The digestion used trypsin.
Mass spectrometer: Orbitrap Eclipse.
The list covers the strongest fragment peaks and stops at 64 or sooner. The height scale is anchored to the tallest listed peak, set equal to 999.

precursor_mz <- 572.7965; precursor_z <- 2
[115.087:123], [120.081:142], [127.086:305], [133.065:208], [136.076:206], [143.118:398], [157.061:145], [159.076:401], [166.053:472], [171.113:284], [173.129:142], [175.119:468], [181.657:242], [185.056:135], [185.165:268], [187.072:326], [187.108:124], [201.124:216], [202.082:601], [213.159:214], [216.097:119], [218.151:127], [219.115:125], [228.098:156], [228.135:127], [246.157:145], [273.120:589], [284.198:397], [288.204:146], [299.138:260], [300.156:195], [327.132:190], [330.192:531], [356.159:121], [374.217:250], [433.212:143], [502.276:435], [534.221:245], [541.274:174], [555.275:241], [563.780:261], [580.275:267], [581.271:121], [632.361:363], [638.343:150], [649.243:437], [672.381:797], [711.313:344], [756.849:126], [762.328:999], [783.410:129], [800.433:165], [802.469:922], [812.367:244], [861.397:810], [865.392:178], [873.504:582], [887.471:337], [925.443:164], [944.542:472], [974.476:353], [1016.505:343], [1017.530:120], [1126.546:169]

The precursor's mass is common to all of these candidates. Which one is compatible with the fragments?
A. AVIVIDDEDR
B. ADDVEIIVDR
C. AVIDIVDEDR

Final answer: A, AVIVIDDEDR. Tally of matched b and y ions: 8 for A, 2 for B and 6 for C.

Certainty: near certain
Identified fragments: {"762.328": "y(6)", "861.397": "y(7)", "273.120": "y(2)-NH3", "175.119": "y(1)", "649.243": "y(5)", "143.118": "a(2)", "284.198": "b(3)", "974.476": "y(8)", "171.113": "b(2)", "534.221": "y(4)"}
Another precursor seems to contribute: SNAAGIEATLAK, charge 2, m/z 573.31; its peaks: b(2) 202.082, y(2) 218.151, y(6) 632.361, y(8) 802.469, y(9) 873.504, y(10) 944.542